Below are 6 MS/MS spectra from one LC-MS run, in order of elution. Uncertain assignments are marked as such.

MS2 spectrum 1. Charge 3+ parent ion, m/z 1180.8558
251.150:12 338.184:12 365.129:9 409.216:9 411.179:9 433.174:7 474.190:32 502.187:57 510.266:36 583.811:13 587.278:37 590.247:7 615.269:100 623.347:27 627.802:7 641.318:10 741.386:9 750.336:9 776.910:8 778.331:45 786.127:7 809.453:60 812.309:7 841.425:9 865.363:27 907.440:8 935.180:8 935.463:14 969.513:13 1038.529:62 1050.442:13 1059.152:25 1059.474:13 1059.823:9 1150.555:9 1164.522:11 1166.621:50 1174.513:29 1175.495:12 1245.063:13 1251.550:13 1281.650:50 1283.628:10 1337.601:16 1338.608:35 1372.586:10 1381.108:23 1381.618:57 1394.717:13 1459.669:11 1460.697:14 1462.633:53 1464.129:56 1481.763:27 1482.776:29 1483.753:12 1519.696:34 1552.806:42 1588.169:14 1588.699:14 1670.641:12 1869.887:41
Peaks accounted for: 338.184 y(2) +YR | 409.216 y(3) +A | 510.266 y(4) +T | 623.347 y(5) +I | 809.453 y(7) +SV | 1038.529 y(9) +ND | 1166.621 y(10) +K | 583.811 y(10)++ | 1281.650 y(11) +D | 641.318 y(11)++ | 1394.717 y(12) +I | 1481.763 y(13) +S | 741.386 y(13)++ | 1552.806 y(14) +A | 776.910 y(14)++ | 841.425 y(15)++ +E | 1869.887 y(17) +GM | 935.463 y(17)++ | 1245.063 y(22)++ | 1337.601 y(24)++ +GQ | 1381.108 y(25)++ +S | 1462.633 y(26)++ +Y | 365.129 b(3) +GFC(cam) | 502.187 b(4) +H | 615.269 b(5) +L | 778.331 b(6) +Y | 865.363 b(7) +S | 1050.442 b(9) +GQ | 590.247 b(10)++ +E | 907.440 y(8)-NH3 | 1372.586 y(25)-NH3++ | 474.190 a(4) | 587.278 a(5) | 750.336 a(6) | 1174.513 parent-NH3+++ | 251.150 int. HL | 411.179 int. C(cam)HL | 1381.618 y(25)++ isotope | 1482.776 y(13) isotope
Top candidate: GFC(cam)HLYSGQEAC(cam)C(cam)VGMEASIDKNDSVITAYR via the M+2 peak
Match probability: 99%
Modifications: carbamidomethylation on C3, carbamidomethylation on C12 and carbamidomethylation on C13

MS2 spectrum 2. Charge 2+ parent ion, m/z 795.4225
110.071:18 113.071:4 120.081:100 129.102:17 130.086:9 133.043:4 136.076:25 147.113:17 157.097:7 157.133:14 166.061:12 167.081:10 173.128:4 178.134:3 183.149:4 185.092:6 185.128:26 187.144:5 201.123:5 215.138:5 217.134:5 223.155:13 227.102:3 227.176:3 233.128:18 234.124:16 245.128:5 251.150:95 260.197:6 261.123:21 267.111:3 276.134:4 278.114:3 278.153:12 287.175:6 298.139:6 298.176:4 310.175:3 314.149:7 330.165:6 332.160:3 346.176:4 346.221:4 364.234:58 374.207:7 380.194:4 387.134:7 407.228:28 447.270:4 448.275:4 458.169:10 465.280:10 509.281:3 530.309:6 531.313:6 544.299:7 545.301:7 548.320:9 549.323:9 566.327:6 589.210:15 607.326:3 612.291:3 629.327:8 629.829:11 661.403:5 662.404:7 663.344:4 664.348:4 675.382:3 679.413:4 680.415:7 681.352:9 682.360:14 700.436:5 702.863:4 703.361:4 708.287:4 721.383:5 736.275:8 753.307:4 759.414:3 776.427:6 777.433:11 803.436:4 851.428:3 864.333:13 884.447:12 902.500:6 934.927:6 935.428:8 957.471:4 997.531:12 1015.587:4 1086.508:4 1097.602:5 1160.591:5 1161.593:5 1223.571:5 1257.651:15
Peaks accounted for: 147.113 y(1) +K | 310.175 y(2) +Y | 407.228 y(3) +P | 721.383 y(6) +NSL | 884.447 y(7) +Y | 997.531 y(8) +L | 1160.591 y(9) +Y | 1257.651 y(10) +P | 629.327 y(10)++ | 702.863 y(11)++ +F | 185.128 b(2) +IA | 129.102 y(1)-H2O | 130.086 y(1)-NH3 | 157.133 a(2) | 298.176 int. SLP | 374.207 int. PYL | 120.081 Imm-F | 136.076 Imm-Y | 629.829 y(10)++ isotope | 703.361 y(11)++ isotope | 1161.593 y(9) isotope
Top candidate: IAFPYLYNSLPYK via the M+1 peak
Match probability: 99%
Modifications: none

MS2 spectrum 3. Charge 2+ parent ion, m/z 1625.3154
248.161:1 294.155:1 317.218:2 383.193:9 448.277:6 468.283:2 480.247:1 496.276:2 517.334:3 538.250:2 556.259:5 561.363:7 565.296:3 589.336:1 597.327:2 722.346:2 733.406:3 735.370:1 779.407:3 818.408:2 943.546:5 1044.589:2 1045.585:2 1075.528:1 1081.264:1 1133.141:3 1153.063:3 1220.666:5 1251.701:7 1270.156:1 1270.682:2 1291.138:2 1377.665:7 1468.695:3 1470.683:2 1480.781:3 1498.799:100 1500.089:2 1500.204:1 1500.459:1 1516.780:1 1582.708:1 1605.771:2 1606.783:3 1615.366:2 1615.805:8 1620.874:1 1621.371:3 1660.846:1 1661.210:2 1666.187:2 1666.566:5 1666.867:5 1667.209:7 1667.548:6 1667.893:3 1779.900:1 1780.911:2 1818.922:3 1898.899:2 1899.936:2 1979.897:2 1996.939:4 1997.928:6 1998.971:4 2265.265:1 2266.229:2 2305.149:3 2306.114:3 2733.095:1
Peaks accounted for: 317.218 y(3) +LGK | 517.334 y(5) +TV | 1251.701 y(11) | 597.327 b(6) | 1468.695 b(14) | 1605.771 b(15) +H | 1996.939 b(18) +YEV | 480.247 b(5)-H2O | 1979.897 b(18)-NH3 | 1615.805 parent-NH3++ | 1606.783 b(15) isotope | 1997.928 b(18) isotope
Top candidate: ESPIAVATEQANEQHYEVPTEFFLTVLGK via the M+2 peak
Match probability: 55%

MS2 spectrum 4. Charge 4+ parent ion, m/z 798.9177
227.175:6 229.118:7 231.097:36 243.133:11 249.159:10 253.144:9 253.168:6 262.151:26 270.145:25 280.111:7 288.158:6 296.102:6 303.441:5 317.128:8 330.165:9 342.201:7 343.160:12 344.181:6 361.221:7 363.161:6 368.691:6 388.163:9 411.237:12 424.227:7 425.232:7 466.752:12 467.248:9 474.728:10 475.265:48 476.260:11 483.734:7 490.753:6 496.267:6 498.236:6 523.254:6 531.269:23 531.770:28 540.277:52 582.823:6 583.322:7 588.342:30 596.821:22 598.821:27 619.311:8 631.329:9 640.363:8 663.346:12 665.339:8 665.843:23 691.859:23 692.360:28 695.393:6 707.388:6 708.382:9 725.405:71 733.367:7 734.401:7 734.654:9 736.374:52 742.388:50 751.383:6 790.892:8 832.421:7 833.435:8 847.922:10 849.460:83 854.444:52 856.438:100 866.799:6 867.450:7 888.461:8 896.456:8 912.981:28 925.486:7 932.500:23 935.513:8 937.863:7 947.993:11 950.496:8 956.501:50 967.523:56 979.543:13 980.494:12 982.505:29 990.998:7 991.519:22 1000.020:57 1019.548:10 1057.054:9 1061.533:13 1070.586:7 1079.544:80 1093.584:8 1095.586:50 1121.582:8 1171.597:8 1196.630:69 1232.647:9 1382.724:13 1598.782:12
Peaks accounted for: 262.151 y(2) +SR | 361.221 y(3) +V | 475.265 y(4) +N | 588.342 y(5) +L | 725.405 y(6) +H | 854.444 y(7) +E | 967.523 y(8) +L | 1095.586 y(9) +Q | 1196.630 y(10) +T | 598.821 y(10)++ | 1382.724 y(11) +W | 691.859 y(11)++ | 742.388 y(12)++ +T | 1598.782 y(13) +D | 856.438 y(14)++ +I | 912.981 y(15)++ +L | 956.501 y(16)++ +S | 1000.020 y(17)++ +S | 1171.597 y(20)++ +TEL | 665.339 b(6) | 736.374 b(7) +A | 368.691 b(7)++ | 849.460 b(8) +I | 425.232 b(8)++ | 950.496 b(9) +T | 1079.544 b(10) +E | 540.277 b(10)++ | 596.821 b(11)++ +L | 707.388 y(6)-H2O | 708.382 y(6)-NH3 | 733.367 y(12)-H2O++ | 790.892 y(13)-H2O++ | 847.922 y(14)-NH3++ | 947.993 y(16)-NH3++ | 990.998 y(17)-H2O++ | 991.519 y(17)-NH3++ | 832.421 b(8)-NH3 | 932.500 b(9)-H2O | 466.752 b(9)-H2O++ | 467.248 b(9)-NH3++ | 1061.533 b(10)-H2O | 531.269 b(10)-H2O++ | 531.770 b(10)-NH3++ | 631.329 b(12)-H2O++ | 896.456 b(17)-NH3++ | 227.175 int. LI | 229.118 int. ID | 231.097 int. TE | 243.133 int. EL | 330.165 int. ELS | 342.201 int. LID | 344.181 int. ITE | 692.360 y(11)++ isotope
Top candidate: VNLSHNAITELSSLIDTWTQLEHLNVSR via the M+2 peak
Match probability: 99%
Modifications: none

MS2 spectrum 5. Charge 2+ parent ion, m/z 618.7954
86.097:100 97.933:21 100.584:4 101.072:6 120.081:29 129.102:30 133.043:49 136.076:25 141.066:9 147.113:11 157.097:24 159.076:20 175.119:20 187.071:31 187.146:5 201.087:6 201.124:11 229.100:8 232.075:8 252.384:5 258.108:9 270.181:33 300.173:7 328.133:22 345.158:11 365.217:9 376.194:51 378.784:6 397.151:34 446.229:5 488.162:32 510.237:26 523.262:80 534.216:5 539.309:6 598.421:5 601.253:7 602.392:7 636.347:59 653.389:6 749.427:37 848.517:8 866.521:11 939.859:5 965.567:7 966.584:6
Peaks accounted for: 175.119 y(1) +R | 376.194 y(4) +GGS | 523.262 y(5) +F | 636.347 y(6) +L | 749.427 y(7) +L | 328.133 b(3) +C(pyrocam)IA | 488.162 b(4) +C(cam) | 601.253 b(5) +L | 446.229 y(8)-H2O++ | 229.100 a(2) | 232.075 int. AC(cam) | 345.158 int. IAC(cam) | 86.097 Imm-L/I | 120.081 Imm-F | 133.043 Imm-C(cam)
Top candidate: C(pyrocam)IAC(cam)LLFGGSR
Match probability: 70%

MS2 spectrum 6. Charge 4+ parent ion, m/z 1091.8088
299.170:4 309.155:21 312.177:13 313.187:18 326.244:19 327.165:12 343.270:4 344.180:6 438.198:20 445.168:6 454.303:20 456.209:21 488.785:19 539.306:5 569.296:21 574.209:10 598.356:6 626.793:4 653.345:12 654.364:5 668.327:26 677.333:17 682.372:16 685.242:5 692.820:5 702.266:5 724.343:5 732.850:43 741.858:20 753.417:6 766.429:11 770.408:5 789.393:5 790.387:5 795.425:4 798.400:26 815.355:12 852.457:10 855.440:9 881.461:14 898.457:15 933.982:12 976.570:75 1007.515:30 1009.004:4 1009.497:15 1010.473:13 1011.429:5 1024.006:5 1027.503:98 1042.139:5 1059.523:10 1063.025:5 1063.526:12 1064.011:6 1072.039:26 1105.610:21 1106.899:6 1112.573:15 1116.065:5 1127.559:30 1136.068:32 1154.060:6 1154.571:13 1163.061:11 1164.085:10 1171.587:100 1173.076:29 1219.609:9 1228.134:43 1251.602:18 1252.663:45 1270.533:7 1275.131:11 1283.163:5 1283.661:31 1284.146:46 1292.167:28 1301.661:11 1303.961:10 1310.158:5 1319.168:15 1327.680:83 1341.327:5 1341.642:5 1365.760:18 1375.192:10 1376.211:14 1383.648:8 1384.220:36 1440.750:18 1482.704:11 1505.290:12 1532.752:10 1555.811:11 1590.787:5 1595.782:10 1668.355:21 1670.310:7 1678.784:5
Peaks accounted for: 312.177 y(2) +HR | 539.306 y(4) +NL | 653.345 y(5) +N | 766.429 y(6) +L | 976.570 y(8) +PL | 488.785 y(8)++ | 1105.610 y(9) +E | 1252.663 y(10) +F | 1365.760 y(11) +L | 795.425 y(13)++ +SH | 852.457 y(14)++ +N | 933.982 y(15)++ +Y | 1007.515 y(16)++ +F | 1072.039 y(17)++ +E | 1136.068 y(18)++ +Q | 1171.587 y(19)++ +A | 1228.134 y(20)++ +L | 1292.167 y(21)++ +Q | 1327.680 y(22)++ +A | 1384.220 y(23)++ +I | 1440.750 y(24)++ +L | 1505.290 y(25)++ +E | 1555.811 y(26)++ +T | 1668.355 y(28)++ +PQ | 1112.573 y(28)+++ | 326.244 b(3) +VIL | 454.303 b(4) +Q | 598.356 b(6) +GS | 770.408 b(8) +GD | 898.457 b(9) +Q | 1027.503 b(10) +E | 1482.704 b(14) | 1595.782 b(15) +L | 1063.025 y(17)-H2O++ | 1063.526 y(17)-NH3++ | 1127.559 y(18)-NH3++ | 1163.061 y(19)-NH3++ | 1219.609 y(20)-NH3++ | 1283.163 y(21)-H2O++ | 1283.661 y(21)-NH3++ | 1319.168 y(22)-NH3++ | 1375.192 y(23)-H2O++ | 1009.497 b(10)-H2O | 1010.473 b(10)-NH3 | 299.170 int. LQG | 309.155 int. PQT-H2O | 313.187 int. IAQ | 327.165 int. PQT | 344.180 int. TEL | 456.209 int. EPQT | 569.296 int. PQTEL | 682.372 int. PQTELI
Top candidate: VILQGSGDQEPQTELIAQLAQEFYNSHLFEPLLNNLHR via the M+2 peak
Match probability: 99%
Modifications: none

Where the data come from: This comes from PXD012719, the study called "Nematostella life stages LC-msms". The origin of the sample is Nematostella vectensis. Proteins were subjected to digestion with trypsin. Instrument: Q Exactive, HCD.